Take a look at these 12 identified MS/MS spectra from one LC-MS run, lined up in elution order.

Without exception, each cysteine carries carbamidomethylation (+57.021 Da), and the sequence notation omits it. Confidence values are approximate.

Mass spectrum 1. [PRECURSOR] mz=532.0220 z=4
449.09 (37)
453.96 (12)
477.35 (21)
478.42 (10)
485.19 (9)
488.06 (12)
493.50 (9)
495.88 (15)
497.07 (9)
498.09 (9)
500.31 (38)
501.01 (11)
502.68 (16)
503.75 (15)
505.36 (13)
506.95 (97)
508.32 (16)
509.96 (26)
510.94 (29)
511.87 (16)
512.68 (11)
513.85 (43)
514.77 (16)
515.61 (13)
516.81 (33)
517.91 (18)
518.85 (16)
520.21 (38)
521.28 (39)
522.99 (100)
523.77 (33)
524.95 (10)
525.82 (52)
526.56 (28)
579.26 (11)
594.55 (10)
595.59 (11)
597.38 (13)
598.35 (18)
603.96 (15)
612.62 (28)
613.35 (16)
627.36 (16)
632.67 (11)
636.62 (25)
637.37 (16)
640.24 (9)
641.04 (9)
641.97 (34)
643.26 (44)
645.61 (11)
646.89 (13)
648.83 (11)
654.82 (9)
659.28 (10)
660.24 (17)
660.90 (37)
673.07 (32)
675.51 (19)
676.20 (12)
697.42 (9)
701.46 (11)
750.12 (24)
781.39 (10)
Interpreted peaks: {"643.26": "y19^3", "449.09": "y13^3 or y9^2", "673.07": "y13^2", "750.12": "y15^2", "598.35": "y6", "627.36": "b6", "701.46": "y14^2", "781.39": "b8"}
Proposed peptides:
1. TPGRQSPGPGHRSPDSGHVAK - secure
Intensity explained: 14%

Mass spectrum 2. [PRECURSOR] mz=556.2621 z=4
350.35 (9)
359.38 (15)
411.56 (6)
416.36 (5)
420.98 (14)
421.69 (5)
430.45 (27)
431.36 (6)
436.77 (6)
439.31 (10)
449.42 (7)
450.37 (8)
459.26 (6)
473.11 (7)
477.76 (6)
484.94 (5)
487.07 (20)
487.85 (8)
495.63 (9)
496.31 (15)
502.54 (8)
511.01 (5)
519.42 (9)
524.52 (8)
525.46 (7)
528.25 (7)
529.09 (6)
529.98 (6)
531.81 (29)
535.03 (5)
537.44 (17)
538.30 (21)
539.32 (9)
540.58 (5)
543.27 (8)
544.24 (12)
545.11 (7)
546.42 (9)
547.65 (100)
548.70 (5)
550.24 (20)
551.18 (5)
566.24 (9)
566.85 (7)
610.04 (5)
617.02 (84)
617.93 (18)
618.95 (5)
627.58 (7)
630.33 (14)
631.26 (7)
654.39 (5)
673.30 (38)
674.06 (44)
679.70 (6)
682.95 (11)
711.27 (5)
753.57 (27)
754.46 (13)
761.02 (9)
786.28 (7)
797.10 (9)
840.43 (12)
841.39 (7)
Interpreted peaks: {"617.02": "y11^2", "673.30": "y12^2", "531.81": "y14^3", "753.57": "y13^2", "537.44": "b11-H2O^2", "359.38": "b8^2", "630.33": "b7", "420.98": "y8^2", "840.43": "y8", "682.95": "b13-H2O^2", "439.31": "b9^2", "546.42": "b11^2", "566.24": "y10^2", "495.63": "b10^2", "797.10": "y14^2", "841.39": "y8 isotope", "631.26": "b7 isotope", "459.26": "b5"}
Proposed peptides:
1. RAGSSGNSCITYQPSVSGEHK - probable
Intensity explained: 38%

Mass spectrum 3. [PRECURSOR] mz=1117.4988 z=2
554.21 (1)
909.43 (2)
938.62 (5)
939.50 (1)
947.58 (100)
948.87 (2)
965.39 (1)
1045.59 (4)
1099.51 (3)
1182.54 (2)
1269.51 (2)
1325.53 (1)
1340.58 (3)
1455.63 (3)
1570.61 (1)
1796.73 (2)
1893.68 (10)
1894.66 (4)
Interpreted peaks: {"947.58": "y18^2", "1893.68": "y18", "938.62": "y18-H2O^2", "1894.66": "y18 isotope", "1045.59": "y20^2", "1455.63": "y14", "1340.58": "y13", "1269.51": "y12", "909.43": "y8", "1182.54": "y11", "1796.73": "y17", "1325.53": "b14", "1570.61": "y15", "965.39": "b10"}
Proposed peptides:
1. SGPVPPEDDASGSESFQSNAQK - probable
Intensity explained: 95%

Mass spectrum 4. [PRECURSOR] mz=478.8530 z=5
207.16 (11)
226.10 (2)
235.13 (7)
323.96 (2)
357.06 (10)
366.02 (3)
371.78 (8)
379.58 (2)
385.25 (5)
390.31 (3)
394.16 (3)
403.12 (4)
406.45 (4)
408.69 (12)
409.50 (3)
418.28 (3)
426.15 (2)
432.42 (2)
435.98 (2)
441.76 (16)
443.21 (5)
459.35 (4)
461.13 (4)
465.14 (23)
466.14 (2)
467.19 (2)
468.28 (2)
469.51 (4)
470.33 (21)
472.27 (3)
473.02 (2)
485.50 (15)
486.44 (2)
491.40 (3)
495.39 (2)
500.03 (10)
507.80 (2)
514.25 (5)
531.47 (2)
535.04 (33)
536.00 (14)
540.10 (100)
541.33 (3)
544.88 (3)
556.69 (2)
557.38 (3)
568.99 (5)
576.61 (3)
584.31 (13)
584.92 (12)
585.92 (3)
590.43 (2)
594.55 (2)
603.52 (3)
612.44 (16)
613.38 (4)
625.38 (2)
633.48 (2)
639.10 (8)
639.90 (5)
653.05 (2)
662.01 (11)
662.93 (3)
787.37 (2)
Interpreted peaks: {"535.04": "y10^2", "465.14": "y13^3", "470.33": "y4-H2O", "441.76": "y8^2", "612.44": "b11^2", "485.50": "y9^2", "584.31": "y11^2", "207.16": "a2", "662.01": "b12^2", "500.03": "b9^2", "235.13": "b2", "625.38": "y5"}
Proposed peptides:
1. SFLQPHSSNPQVVSAVSHQGKR - secure
Intensity explained: 37%

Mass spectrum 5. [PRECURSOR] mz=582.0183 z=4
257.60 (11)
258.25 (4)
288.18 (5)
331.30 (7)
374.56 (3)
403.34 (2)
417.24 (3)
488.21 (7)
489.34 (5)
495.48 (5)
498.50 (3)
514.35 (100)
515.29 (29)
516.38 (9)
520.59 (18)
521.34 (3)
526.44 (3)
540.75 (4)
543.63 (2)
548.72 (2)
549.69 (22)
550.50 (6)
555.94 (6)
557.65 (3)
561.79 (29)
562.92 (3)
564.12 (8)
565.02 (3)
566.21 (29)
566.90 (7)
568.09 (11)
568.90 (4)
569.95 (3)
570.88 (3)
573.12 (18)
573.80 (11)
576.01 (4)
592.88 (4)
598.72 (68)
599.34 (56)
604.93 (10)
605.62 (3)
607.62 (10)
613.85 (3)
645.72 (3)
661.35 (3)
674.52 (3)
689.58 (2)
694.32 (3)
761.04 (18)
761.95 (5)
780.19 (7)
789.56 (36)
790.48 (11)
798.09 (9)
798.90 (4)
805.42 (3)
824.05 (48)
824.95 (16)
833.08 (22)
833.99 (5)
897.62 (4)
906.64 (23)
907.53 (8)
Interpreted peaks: {"514.35": "y4", "824.05": "b15-H2O^2", "789.56": "b14^2", "515.29": "y4 isotope", "906.64": "b16^2", "833.08": "b15^2", "761.04": "b13^2", "257.60": "y4^2", "568.09": "b5-NH3", "604.93": "b16^3", "798.09": "y14-H2O^2", "488.21": "b4", "288.18": "y2", "568.90": "b5-NH3 isotope", "661.35": "y5", "417.24": "y3", "805.42": "y7"}
Proposed peptides:
1. DKEDPQEM(ox)PHSPLGSM(ox)PEIR - secure
Intensity explained: 44%

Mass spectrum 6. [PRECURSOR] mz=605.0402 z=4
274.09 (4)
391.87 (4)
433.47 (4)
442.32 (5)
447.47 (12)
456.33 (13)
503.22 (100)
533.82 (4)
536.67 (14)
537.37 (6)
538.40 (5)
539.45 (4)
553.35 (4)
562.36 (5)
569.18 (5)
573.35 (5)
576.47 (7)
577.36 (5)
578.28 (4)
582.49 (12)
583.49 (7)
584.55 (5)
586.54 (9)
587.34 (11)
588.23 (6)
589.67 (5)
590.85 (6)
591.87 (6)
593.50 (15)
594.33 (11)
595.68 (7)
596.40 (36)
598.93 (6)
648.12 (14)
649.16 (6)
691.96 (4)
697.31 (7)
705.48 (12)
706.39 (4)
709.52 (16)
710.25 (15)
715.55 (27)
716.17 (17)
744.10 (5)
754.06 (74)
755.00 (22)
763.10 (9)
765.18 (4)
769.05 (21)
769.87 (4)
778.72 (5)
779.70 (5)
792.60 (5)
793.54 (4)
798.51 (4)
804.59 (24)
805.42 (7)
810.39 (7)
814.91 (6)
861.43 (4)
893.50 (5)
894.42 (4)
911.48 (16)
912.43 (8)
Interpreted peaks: {"503.22": "y13^3", "754.06": "y13^2", "596.40": "b5", "715.55": "y19^3", "804.59": "y14^2", "769.05": "y20^3", "911.48": "b8 or y16^2", "536.67": "y14^3", "648.12": "y11^2", "456.33": "b8^2", "582.49": "y10^2", "705.48": "y12^2 or b19^3", "810.39": "b7", "697.31": "b6", "562.36": "b10^2", "274.09": "b2"}
Proposed peptides:
1. LCANHTITPDMSLQNMKGTER - secure
Intensity explained: 54%

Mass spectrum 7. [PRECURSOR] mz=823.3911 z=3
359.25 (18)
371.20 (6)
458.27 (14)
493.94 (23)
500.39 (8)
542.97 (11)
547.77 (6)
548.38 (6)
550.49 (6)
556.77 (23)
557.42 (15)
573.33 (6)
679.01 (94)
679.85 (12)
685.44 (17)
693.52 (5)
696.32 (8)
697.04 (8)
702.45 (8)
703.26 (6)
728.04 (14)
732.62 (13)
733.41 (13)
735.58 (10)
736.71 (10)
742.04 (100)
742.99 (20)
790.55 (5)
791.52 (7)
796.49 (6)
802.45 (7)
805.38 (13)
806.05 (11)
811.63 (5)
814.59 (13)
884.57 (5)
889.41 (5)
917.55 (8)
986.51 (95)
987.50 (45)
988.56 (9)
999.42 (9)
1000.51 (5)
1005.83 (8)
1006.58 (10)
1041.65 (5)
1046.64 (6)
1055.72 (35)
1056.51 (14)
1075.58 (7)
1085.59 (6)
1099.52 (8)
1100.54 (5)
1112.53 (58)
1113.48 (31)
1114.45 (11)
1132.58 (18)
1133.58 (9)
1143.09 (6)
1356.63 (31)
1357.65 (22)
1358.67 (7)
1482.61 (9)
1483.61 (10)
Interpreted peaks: {"742.04": "b13^2", "986.51": "y9", "679.01": "y12^2", "1112.53": "b10", "987.50": "y9 isotope", "1055.72": "b19^2", "1113.48": "b10 isotope", "1356.63": "y12", "493.94": "y9^2", "556.77": "b10^2", "1357.65": "y12 isotope", "359.25": "y3", "685.44": "b12^2", "458.27": "y4", "735.58": "y13^2", "1483.61": "b13 isotope", "999.42": "b9", "1482.61": "b13", "1099.52": "y10", "500.39": "b9^2", "1005.83": "b18^2", "802.45": "y7", "550.49": "y10^2", "1046.64": "b19-H2O^2", "573.33": "y5", "790.55": "b14^2", "889.41": "y8", "1041.65": "y18^2", "884.57": "b16^2", "1000.51": "b9 isotope", "1100.54": "y10 isotope"}
Proposed peptides:
1. SPDSCRPQALPCLPSTQDVPSR - secure
Intensity explained: 69%

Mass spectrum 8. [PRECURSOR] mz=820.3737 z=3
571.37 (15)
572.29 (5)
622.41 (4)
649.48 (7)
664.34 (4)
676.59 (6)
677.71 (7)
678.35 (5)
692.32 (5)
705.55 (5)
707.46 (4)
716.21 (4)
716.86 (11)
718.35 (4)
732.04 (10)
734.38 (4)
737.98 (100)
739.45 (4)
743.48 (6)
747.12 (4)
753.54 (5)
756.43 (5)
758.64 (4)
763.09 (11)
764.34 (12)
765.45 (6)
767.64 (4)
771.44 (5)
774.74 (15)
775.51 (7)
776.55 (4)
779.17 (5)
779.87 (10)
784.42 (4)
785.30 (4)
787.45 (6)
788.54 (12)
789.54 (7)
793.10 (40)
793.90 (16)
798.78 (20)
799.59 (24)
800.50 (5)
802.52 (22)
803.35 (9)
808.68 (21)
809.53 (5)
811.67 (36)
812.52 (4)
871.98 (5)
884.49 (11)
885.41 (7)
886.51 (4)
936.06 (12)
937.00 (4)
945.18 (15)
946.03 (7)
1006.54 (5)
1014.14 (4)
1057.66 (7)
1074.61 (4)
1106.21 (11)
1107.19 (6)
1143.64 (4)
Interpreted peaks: {"737.98": "y18^3", "798.78": "y13^2", "571.37": "y5", "945.18": "b15^2", "936.06": "b15-H2O^2", "788.54": "b12^2", "1106.21": "y18^2", "884.49": "y8", "885.41": "y8 isotope", "787.45": "y7", "572.29": "y5 isotope"}
Proposed peptides:
1. FTPSHM(ox)FWNCNHPTDVPSIR - probable
Intensity explained: 33%

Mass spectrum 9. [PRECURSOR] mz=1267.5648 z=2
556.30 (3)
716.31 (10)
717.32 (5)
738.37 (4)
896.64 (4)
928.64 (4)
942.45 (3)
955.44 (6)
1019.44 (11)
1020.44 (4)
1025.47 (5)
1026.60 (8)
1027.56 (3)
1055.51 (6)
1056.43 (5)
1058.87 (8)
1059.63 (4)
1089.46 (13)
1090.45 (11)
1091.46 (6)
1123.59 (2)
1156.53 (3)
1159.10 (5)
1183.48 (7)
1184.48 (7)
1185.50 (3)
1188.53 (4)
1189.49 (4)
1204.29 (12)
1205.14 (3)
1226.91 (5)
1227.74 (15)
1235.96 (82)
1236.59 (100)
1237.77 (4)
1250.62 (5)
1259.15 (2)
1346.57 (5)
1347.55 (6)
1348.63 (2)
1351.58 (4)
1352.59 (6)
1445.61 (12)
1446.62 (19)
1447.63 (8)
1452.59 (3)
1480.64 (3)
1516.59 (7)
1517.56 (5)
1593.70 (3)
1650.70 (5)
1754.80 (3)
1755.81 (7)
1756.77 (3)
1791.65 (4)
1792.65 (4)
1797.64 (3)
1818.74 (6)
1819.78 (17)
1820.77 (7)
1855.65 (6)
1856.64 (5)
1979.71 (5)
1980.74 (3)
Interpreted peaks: {"1089.46": "y10", "1445.61": "b12", "716.31": "b6", "1183.48": "b10", "1184.48": "b10 isotope", "1818.74": "y16", "1055.51": "b9", "717.32": "b6 isotope", "1346.57": "b11", "1351.58": "y12", "1188.53": "y11", "738.37": "y7", "556.30": "b5", "942.45": "b8"}
Proposed peptides:
1. AFAEHCPELQYVGFM(ox)GCSVTSK - probable
Intensity explained: 16%

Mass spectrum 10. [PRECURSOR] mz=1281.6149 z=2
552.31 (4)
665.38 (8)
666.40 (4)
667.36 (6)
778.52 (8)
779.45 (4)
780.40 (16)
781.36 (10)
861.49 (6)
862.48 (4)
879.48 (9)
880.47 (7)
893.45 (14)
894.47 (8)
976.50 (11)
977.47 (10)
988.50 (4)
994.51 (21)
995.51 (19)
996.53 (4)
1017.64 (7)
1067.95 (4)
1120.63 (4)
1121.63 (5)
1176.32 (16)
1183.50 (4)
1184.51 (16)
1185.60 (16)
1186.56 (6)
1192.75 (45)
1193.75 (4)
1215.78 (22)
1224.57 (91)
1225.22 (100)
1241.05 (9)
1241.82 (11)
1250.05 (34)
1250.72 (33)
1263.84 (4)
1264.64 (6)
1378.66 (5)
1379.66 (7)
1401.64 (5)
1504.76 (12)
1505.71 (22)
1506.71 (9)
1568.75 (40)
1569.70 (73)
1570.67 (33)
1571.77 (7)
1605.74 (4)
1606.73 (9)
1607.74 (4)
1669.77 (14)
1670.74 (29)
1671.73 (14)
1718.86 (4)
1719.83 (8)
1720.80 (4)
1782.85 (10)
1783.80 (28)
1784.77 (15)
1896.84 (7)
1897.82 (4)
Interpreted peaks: {"1224.57": "y21^2", "1568.75": "y13", "994.51": "b9", "780.40": "b7", "1184.51": "y9", "1669.77": "y14", "893.45": "b8", "976.50": "b9-H2O", "1782.85": "y15", "781.36": "b7 isotope", "894.47": "b8 isotope", "667.36": "b6", "861.49": "b16^2", "1378.66": "b13", "988.50": "y7"}
Proposed peptides:
1. DPSETHILTPASEPVFYQVM(ox)ER - probable
Intensity explained: 28%

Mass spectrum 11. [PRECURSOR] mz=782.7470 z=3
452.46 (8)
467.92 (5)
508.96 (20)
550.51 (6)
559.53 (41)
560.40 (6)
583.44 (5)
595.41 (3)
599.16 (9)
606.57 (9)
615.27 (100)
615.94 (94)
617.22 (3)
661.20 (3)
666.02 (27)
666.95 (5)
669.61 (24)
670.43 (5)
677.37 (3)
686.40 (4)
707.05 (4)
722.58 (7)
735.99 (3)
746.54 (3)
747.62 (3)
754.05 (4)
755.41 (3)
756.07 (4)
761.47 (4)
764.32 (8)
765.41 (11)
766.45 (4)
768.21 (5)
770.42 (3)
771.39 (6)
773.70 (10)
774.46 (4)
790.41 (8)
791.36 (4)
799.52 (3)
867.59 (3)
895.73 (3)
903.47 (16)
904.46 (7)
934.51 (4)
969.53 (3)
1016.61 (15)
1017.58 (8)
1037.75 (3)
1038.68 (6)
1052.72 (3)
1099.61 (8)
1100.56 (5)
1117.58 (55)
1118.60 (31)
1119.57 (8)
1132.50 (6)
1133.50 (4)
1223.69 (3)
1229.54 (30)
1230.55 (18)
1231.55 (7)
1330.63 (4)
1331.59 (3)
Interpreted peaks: {"615.27": "y11^2", "1117.58": "b10", "559.53": "b10^2", "1118.60": "b10 isotope", "1229.54": "y11", "666.02": "y12^2", "508.96": "b9^2", "1230.55": "y11 isotope", "903.47": "b8", "1016.61": "b9", "606.57": "y11-H2O^2", "1017.58": "b9 isotope", "790.41": "b7", "1099.61": "b10-H2O", "722.58": "y13^2", "904.46": "b8 isotope", "1132.50": "y10", "1100.56": "b10-H2O isotope", "934.51": "y8", "1133.50": "y10 isotope", "1330.63": "y12", "791.36": "b7 isotope", "707.05": "b13^2", "1331.59": "y12 isotope", "755.41": "b14^2", "677.37": "b6"}
Proposed peptides:
1. HLDVPDIIITPPTPTGM(ox)M(ox)LPR - secure
Intensity explained: 60%

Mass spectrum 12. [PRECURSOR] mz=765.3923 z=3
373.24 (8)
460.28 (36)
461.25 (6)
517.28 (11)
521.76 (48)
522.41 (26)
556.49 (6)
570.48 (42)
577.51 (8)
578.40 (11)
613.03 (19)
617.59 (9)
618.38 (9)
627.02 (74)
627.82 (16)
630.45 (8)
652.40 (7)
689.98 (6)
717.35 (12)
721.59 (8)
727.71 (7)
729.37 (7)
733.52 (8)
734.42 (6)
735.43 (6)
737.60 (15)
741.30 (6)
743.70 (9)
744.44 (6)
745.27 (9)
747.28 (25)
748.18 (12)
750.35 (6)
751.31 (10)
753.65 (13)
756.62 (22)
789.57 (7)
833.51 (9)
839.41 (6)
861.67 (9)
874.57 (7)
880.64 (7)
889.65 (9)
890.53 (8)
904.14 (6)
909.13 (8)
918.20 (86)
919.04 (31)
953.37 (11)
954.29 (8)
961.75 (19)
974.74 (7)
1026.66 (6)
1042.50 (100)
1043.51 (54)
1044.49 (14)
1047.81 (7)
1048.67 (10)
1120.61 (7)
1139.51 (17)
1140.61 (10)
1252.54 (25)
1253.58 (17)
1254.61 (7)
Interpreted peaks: {"1042.50": "y10", "918.20": "b16^2", "627.02": "b10^2", "1043.51": "y10 isotope", "521.76": "y10^2", "570.48": "b9^2", "460.28": "y4", "1252.54": "b10", "961.75": "b17^2", "1253.58": "b10 isotope", "1139.51": "b9", "717.35": "y7", "517.28": "y5", "953.37": "b8", "578.40": "y11^2", "1140.61": "b9 isotope", "751.31": "b6-H2O", "889.65": "b15^2", "909.13": "b16-H2O^2", "630.45": "y6", "373.24": "y3", "954.29": "b8 isotope", "789.57": "b13^2", "461.25": "y4 isotope", "741.30": "a6"}
Proposed peptides:
1. WVHVSCALWIPEVSIGSPEK - secure
Intensity explained: 61%

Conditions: Conditions of this sample: run type: standard; material: synthetic tryptic peptide pool. Peptides were fragmented with CID and the spectra were recorded on Orbitrap Fusion ETD. Fragments were measured at unit resolution, so match them within 0.5 m/z. No biological sample was used; the peptides were synthesised.